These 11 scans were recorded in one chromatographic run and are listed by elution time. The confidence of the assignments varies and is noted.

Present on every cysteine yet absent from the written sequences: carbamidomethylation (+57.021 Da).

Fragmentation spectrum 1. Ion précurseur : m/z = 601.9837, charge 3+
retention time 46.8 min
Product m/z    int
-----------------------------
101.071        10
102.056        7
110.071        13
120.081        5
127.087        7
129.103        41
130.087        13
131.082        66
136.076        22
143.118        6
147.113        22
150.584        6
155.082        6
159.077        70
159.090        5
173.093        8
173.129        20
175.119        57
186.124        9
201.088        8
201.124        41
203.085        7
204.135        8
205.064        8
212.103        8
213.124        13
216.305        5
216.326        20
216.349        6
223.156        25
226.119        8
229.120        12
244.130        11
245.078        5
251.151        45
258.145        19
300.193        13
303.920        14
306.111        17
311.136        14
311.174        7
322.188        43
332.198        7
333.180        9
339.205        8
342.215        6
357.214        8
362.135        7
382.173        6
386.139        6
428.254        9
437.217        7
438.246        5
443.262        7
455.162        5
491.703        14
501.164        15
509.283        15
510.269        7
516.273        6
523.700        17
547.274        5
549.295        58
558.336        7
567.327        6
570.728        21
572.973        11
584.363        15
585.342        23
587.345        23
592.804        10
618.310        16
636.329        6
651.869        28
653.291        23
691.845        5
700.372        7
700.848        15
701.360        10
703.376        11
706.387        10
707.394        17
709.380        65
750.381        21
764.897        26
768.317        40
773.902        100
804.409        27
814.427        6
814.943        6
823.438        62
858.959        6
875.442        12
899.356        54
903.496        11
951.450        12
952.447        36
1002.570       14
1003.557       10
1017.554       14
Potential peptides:
* SAVEDEGLKGK(+28.03)LSEADK (0.70)
* SAVEDEGLK(+28.03)GKLSEADK (0.10)
Positional isomers that this scan does not fully resolve.
Neutral mass: 1802.929 Da
Peak assignments under the best match: 147.113 (y1 +K) | 333.180 (y3 +AD) | 438.246 (y8^2) | 587.345 (y11^2 +GLK) | 651.869 (y12^2 +E) | 709.380 (y13^2 +D) | 773.902 (y14^2 +E) | 516.273 (y14^3) | 823.438 (y15^2 +V) | 549.295 (y15^3) | 858.959 (y16^2 +A) | 572.973 (y16^3) | 159.077 (b2 +SA) | 258.145 (b3 +V) | 129.103 (y1-H2O) | 130.087 (y1-NH3) | 244.130 (y2-H2O) | 700.372 (y13-H2O^2) | 764.897 (y14-H2O^2) | 814.427 (y15-H2O^2) | 131.082 (a2) | 428.254 (int(EGLK)) | 102.056 (E immonium)

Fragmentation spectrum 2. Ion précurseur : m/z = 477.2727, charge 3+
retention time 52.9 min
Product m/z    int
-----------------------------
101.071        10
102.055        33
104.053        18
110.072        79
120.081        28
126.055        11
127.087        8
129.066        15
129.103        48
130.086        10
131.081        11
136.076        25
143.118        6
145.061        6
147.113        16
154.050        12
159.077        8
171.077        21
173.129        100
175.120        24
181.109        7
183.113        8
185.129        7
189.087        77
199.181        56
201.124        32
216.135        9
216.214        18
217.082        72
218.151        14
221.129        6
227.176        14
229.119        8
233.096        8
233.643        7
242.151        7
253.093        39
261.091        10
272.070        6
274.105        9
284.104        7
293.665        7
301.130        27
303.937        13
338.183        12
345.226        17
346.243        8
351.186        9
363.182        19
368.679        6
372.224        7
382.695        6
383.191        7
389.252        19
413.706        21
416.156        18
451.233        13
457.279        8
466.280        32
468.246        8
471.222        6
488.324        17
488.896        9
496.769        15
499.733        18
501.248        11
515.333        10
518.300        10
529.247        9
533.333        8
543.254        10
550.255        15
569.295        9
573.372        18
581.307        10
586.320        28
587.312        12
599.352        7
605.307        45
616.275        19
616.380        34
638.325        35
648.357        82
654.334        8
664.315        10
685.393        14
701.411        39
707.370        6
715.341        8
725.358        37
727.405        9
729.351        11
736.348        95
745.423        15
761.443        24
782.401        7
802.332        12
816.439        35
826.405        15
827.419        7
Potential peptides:
* SKLQEVEGAVK(+43.01)AK (0.40)
Neutral mass: 1428.796 Da
Peak assignments: 147.113 (y1 +K) | 218.151 (y2 +A) | 389.252 (y3 +K(+43.01)) | 488.324 (y4 +V) | 616.380 (y6 +GA) | 745.423 (y7 +E) | 216.135 (b2 +SK) | 457.279 (b4 +LQ) | 586.320 (b5 +E) | 293.665 (b5^2) | 685.393 (b6 +V) | 129.103 (y1-H2O) | 130.086 (y1-NH3) | 201.124 (y2-NH3) | 372.224 (y3-NH3) | 599.352 (y6-NH3) | 569.295 (b5-NH3) | 101.071 (Q immonium) | 102.055 (E immonium)

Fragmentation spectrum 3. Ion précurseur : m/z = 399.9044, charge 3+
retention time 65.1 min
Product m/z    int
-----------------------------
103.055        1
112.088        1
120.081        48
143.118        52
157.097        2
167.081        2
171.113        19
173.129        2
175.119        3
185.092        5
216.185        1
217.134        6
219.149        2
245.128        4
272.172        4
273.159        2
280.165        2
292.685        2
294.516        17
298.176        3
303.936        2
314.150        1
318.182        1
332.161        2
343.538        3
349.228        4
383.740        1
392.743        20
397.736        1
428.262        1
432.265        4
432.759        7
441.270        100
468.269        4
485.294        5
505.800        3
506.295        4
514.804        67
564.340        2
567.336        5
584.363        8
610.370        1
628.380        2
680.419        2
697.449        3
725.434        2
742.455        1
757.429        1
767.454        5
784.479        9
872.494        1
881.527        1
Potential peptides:
* VQQSVARRPR with an M+1 precursor (0.30)
Neutral mass: 1196.691 Da (M+1 peak)
Peak assignments: 175.119 (y1 +R) | 272.172 (y2 +P) | 584.363 (y4 +RR) | 292.685 (y4^2) | 485.294 (y8^2) | 567.336 (y4-NH3) | 112.088 (R-NH3 immonium)

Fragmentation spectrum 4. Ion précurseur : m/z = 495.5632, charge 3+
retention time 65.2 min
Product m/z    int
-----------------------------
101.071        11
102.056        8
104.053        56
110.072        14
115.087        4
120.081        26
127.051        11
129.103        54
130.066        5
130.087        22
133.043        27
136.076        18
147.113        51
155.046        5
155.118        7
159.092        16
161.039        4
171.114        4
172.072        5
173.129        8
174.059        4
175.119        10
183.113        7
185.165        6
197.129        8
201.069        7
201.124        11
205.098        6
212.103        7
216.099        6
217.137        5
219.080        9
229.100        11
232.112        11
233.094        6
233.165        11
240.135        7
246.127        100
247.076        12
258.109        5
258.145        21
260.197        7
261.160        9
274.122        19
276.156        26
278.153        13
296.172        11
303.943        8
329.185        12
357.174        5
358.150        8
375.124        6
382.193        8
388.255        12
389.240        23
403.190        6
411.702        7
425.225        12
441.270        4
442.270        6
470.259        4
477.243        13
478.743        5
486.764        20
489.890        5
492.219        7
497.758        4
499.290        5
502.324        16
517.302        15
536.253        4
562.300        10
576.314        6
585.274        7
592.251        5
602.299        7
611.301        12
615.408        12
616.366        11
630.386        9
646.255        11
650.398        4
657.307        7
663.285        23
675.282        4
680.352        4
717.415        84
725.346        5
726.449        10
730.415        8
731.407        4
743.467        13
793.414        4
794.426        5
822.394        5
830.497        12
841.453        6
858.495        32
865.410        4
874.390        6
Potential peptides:
* GNYRGDPNWFMK (0.99)
Mods: none
Monoisotopic mass: 1483.6667 Da
Share of listed intensity explained: 30%
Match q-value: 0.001
Neutral mass: 1483.668 Da
Peak assignments: 147.113 (y1 +K) | 278.153 (y2 +M) | 425.225 (y3 +F) | 611.301 (y4 +W) | 725.346 (y5 +N) | 822.394 (y6 +P) | 411.702 (y6^2) | 657.307 (y10^2) | 172.072 (b2 +GN) | 663.285 (b6) | 874.390 (b8 +PN) | 129.103 (y1-H2O) | 130.087 (y1-NH3) | 403.190 (y6-NH3^2) | 155.046 (b2-NH3) | 646.255 (b6-NH3) | 489.890 (precursor-NH3^3) | 492.219 (int(YRGD)) | 104.053 (M immonium) | 120.081 (F immonium) | 136.076 (Y immonium) | 159.092 (W immonium)

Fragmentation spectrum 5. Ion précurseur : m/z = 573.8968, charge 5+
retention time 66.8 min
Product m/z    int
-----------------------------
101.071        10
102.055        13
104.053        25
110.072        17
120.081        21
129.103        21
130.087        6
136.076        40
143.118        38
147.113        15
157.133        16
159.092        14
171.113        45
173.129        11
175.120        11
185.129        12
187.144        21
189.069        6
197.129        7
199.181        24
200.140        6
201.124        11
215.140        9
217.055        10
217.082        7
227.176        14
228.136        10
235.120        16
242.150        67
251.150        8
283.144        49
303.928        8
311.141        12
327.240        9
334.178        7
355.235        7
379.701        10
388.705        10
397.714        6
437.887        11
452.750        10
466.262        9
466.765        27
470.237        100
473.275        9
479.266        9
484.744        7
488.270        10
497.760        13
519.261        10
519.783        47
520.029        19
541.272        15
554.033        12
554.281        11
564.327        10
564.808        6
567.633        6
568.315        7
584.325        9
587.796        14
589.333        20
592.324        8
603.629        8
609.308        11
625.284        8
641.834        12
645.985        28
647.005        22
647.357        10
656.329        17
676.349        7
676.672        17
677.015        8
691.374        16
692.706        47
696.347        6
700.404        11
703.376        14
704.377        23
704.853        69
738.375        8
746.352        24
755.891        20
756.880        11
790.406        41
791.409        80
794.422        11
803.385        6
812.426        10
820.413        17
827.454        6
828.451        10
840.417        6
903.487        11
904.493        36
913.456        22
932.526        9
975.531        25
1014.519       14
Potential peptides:
* EIRPNTTVQWEEVCRPWVSGHRK with an M+1 precursor (0.90)
Mods: only the fixed ones
Monoisotopic mass: 2863.4300 Da
Share of listed intensity explained: 17%
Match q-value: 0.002
Neutral mass: 2864.448 Da (M+1 peak)
Peak assignments: 147.113 (y1 +K) | 584.325 (y5) | 641.834 (y10^2) | 691.374 (y11^2 +V) | 755.891 (y12^2 +E) | 820.413 (y13^2 +E) | 913.456 (y14^2 +W) | 609.308 (y14^3) | 790.406 (y19^3) | 812.426 (b7) | 129.103 (y1-H2O) | 130.087 (y1-NH3) | 479.266 (b4-NH3) | 592.324 (b5-H2O) | 794.422 (b7-H2O) | 397.714 (b7-H2O^2) | 102.055 (a1) | 215.140 (a2) | 101.071 (Q immonium) | 110.072 (H immonium) | 159.092 (W immonium)

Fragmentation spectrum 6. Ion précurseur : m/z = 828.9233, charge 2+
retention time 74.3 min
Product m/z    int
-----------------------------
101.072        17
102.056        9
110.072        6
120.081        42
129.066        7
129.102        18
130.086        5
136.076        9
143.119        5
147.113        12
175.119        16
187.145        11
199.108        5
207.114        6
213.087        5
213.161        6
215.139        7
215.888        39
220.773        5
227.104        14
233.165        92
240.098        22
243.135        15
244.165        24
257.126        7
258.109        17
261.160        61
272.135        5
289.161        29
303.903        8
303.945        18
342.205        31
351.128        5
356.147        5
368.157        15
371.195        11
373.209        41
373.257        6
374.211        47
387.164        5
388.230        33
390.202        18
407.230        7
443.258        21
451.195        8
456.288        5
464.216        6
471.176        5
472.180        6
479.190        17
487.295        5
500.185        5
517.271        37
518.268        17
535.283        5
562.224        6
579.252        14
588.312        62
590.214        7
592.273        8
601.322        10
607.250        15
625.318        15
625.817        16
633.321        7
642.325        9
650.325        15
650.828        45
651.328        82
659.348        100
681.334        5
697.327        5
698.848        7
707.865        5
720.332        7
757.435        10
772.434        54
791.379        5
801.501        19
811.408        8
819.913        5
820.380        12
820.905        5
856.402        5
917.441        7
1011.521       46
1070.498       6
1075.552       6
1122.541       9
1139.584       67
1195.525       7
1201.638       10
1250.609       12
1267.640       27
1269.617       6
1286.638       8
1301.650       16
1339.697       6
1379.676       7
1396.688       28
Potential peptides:
* FLEQQN(-17.03)AALAAEVNR (0.70)
Neutral mass: 1655.832 Da
Peak assignments: 175.119 (y1 +R) | 289.161 (y2 +N) | 388.230 (y3 +V) | 517.271 (y4 +E) | 588.312 (y5 +A) | 659.348 (y6 +A) | 772.434 (y7 +L) | 1011.521 (y10 +N(-17.03)AA) | 1139.584 (y11 +Q) | 1267.640 (y12 +Q) | 1396.688 (y13 +E) | 698.848 (y13^2) | 261.160 (b2 +FL) | 390.202 (b3 +E) | 518.268 (b4 +Q) | 1269.617 (b12) | 272.135 (y2-NH3) | 642.325 (y6-NH3) | 1250.609 (y12-NH3) | 625.318 (y12-H2O^2) | 625.817 (y12-NH3^2) | 1379.676 (y13-NH3) | 233.165 (a2) | 819.913 (precursor-H2O^2) | 215.139 (int(LE-CO)) | 240.098 (int(N(-17.03)AA)) | 243.135 (int(LE)) | 257.126 (int(QQ)) | 258.109 (int(EQ)) | 368.157 (int(QN(-17.03)AA)) | 371.195 (int(LEQ)) | 101.072 (Q immonium) | 102.056 (E immonium) | 120.081 (F immonium)

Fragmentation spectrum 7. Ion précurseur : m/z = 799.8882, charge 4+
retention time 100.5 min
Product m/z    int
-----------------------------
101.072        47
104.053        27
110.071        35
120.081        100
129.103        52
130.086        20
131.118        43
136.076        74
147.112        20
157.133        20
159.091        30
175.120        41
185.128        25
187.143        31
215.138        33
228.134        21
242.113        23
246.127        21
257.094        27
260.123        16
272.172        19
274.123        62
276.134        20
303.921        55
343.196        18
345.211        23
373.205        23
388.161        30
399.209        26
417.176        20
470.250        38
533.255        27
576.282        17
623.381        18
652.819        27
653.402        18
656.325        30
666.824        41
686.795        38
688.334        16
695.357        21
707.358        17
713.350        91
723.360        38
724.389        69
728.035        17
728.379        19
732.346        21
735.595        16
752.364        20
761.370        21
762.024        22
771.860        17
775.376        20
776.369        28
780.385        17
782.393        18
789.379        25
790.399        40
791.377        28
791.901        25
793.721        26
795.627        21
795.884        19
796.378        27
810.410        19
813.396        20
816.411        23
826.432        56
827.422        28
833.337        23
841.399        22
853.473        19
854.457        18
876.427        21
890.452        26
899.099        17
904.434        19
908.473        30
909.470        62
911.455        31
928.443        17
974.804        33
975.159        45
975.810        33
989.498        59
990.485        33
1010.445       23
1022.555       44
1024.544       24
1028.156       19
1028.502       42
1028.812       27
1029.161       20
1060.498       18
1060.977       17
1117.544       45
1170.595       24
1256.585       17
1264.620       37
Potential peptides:
* ICNLTRPQEGYLMVQ(+0.98)QFQYLGWASHR (0.45)
* ICNLTRPQEGYLMVQQ(+0.98)FQYLGWASHR (0.30)
* ICNLTRPQEGYLMVQQFQYLGWASHR with an M+1 precursor (0.10)
Neutral mass: 3195.524 Da
Peak assignments under the best match: 175.120 (y1 +R) | 399.209 (y3 +SH) | 470.250 (y4 +A) | 656.325 (y5 +W) | 713.350 (y6 +G) | 826.432 (y7 +L) | 989.498 (y8 +Y) | 1117.544 (y9 +Q) | 1264.620 (y10 +F) | 761.370 (y12^2 +Q(+0.98)Q) | 876.427 (y14^2 +MV) | 975.159 (y24^3) | 1028.502 (y25^3 +C) | 274.123 (b2 +IC) | 388.161 (b3 +N) | 666.824 (b11^2) | 723.360 (b12^2 +L) | 688.334 (y11-NH3^2) | 752.364 (y12-H2O^2) | 576.282 (b10-H2O^2) | 780.385 (b13-NH3^2) | 246.127 (a2) | 795.627 (precursor-NH3^4) | 101.072 (Q immonium) | 104.053 (M immonium) | 110.071 (H immonium) | 120.081 (F immonium) | 136.076 (Y immonium) | 159.091 (W immonium) | 795.884 (precursor-NH3^4 isotope)

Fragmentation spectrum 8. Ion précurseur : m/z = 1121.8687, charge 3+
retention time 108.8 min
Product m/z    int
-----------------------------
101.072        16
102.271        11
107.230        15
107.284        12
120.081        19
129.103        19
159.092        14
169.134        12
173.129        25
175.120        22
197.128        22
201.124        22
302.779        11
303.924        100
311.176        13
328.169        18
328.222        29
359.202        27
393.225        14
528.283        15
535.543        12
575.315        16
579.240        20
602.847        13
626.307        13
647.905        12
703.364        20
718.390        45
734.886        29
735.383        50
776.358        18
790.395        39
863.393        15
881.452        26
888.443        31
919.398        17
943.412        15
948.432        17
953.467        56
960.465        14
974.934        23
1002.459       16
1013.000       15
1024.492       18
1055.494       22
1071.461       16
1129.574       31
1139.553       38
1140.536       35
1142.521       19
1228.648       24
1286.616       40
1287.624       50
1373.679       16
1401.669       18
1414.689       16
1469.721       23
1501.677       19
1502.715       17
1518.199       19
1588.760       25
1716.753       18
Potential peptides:
* GDDKYNVGVIEENWQLSQFWYSQDTALR with an M+2 precursor (0.85)
Mods: none
Monoisotopic mass: 3360.5687 Da
Share of listed intensity explained: 31%
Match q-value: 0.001
Neutral mass: 3362.584 Da (M+2 peak)
Peak assignments: 175.120 (y1 +R) | 575.315 (y5) | 703.364 (y6 +Q) | 790.395 (y7 +S) | 953.467 (y8 +Y) | 1139.553 (y9 +W) | 1286.616 (y10 +F) | 1414.689 (y11 +Q) | 1501.677 (y12 +S) | 579.240 (b5) | 948.432 (b9) | 1013.000 (y16-H2O^2) | 1142.521 (y18-NH3^2) | 101.072 (Q immonium) | 120.081 (F immonium) | 159.092 (W immonium) | 1287.624 (y10 isotope)

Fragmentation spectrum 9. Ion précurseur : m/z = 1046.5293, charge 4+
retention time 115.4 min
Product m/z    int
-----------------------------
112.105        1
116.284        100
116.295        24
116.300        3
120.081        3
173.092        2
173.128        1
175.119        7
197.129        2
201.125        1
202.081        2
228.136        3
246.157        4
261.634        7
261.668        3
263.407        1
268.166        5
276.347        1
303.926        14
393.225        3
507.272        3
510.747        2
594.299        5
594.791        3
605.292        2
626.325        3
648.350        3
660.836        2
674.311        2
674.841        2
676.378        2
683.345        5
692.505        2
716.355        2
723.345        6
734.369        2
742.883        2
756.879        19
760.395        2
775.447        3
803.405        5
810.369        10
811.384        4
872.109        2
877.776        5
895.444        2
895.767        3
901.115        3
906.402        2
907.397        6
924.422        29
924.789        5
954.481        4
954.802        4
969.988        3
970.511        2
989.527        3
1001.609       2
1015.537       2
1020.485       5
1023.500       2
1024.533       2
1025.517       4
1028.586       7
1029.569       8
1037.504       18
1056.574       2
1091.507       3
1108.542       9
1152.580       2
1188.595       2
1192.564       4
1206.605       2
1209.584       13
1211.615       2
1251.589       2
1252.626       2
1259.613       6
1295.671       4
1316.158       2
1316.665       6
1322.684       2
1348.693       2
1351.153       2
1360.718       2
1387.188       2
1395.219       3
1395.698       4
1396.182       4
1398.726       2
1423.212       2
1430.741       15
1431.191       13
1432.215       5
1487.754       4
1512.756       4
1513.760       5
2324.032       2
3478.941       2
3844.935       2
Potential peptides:
* AALPSHVVTM(+15.99)LDNFPTNLHPMSQLSAAITALNSESNFAR with an M+1 precursor (0.50)
* AALPSHVVTM(+15.99)LDNFPTN(+0.98)LHPMSQLSAAITALNSESNFAR (0.35)
Deamidation and a 13C precursor both add about 1 Da.
Neutral mass: 4182.088 Da (M+1 peak)
Peak assignments under the best match: 175.119 (y1 +R) | 246.157 (y2 +A) | 393.225 (y3 +F) | 507.272 (y4 +N) | 594.299 (y5 +S) | 723.345 (y6 +E) | 810.369 (y7 +S) | 924.422 (y8 +N) | 1037.504 (y9 +L) | 1108.542 (y10 +A) | 1209.584 (y11 +T) | 605.292 (y11^2) | 1322.684 (y12 +I) | 676.378 (b7) | 775.447 (b8 +V) | 626.325 (b12^2) | 683.345 (b13^2 +N) | 1512.756 (b14 +F) | 756.879 (b14^2) | 1259.613 (b23^2) | 1316.158 (b24^2 +L) | 877.776 (b24^3) | 1025.517 (b29^3) | 906.402 (y8-H2O) | 907.397 (y8-NH3) | 1020.485 (y9-NH3) | 510.747 (y9-NH3^2) | 1091.507 (y10-NH3) | 1192.564 (y11-NH3) | 674.841 (b13-NH3^2) | 1351.153 (b25-NH3^2) | 120.081 (F immonium) | 1316.665 (b24^2 isotope) | 1513.760 (b14 isotope)

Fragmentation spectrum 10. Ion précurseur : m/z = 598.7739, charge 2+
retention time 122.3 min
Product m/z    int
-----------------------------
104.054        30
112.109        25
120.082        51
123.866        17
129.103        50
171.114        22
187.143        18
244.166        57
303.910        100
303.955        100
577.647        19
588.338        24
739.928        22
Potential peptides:
* KTCFDPDSPK with an M+2 precursor (0.55)
Neutral mass: 1195.533 Da (M+2 peak)
Peak assignments: 244.166 (y2 +PK) | 129.103 (y1-H2O) | 120.082 (F immonium)

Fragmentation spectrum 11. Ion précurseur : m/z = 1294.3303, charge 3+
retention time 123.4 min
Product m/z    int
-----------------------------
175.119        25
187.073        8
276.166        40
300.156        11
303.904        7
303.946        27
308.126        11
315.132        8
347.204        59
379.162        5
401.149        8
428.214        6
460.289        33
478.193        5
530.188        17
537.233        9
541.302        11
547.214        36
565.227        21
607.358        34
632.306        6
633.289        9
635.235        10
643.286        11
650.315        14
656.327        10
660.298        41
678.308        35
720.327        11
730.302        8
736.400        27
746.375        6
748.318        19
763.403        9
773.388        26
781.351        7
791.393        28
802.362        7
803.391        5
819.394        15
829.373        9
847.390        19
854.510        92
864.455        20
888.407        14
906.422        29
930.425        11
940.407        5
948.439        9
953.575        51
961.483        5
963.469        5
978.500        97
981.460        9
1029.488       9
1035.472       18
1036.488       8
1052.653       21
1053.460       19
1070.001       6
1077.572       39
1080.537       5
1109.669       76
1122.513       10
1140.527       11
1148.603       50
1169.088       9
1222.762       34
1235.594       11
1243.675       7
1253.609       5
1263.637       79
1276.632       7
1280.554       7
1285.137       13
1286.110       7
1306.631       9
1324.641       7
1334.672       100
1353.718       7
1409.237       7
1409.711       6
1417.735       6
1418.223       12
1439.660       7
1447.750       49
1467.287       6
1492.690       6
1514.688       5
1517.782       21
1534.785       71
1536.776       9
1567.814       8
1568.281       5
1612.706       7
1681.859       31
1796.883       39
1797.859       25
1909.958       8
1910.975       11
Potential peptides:
* TGEEW(+31.99)LVTVQDTEAHVPDVYEEVLGVVPITTLGPR (0.35)
Neutral mass: 3879.969 Da
Peak assignments: 175.119 (y1 +R) | 854.510 (y8) | 953.575 (y9 +V) | 1052.653 (y10 +V) | 1109.669 (y11 +G) | 1222.762 (y12 +L) | 1353.718 (y25^2) | 1417.735 (y26^2 +Q) | 1467.287 (y27^2 +V) | 1517.782 (y28^2 +T) | 635.235 (b5) | 748.318 (b6 +L) | 847.390 (b7 +V) | 948.439 (b8 +T) | 1070.001 (b19^2) | 1280.554 (b22^2 +YEE) | 1409.237 (y26-NH3^2) | 730.302 (b6-H2O) | 829.373 (b7-H2O) | 930.425 (b8-H2O) | 1029.488 (b9-H2O) | 1796.883 (b33-NH3^2) | 720.327 (a6) | 819.394 (a7)

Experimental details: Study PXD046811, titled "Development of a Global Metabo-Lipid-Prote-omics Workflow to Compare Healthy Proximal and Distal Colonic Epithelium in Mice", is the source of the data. Sample: Mus musculus. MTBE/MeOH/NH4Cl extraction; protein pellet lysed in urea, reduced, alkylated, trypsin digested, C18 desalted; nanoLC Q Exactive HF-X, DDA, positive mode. Conditions of this sample: genotype: wild type; health: healthy. Cleavage enzyme: trypsin. Spectra from Q Exactive HF-X, fragmentation method HCD.